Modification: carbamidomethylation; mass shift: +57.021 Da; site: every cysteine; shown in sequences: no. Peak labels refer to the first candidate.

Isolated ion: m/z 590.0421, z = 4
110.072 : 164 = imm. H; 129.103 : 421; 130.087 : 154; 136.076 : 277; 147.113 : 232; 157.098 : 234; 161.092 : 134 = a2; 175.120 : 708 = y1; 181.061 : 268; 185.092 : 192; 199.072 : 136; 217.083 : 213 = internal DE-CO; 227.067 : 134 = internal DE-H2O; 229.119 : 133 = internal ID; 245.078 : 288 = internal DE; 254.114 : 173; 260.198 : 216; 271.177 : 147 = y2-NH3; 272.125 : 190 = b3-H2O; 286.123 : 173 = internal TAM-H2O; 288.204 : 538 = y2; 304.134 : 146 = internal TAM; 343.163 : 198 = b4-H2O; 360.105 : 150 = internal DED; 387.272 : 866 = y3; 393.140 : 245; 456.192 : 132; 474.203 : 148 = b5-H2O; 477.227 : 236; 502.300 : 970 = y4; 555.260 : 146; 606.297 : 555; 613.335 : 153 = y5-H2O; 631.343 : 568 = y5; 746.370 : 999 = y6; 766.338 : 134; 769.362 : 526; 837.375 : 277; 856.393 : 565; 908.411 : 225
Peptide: TSTAMVPETTHEAAAIDEDVLR
Conf.: 0.90
Other possibilities: -
Monoisotopic mass: 2356.1217 Da; Explained intensity: 57%; Observed mass: 2356.139 Da

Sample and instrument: The sample comes from Homo sapiens. Which fragmentation method? HCD.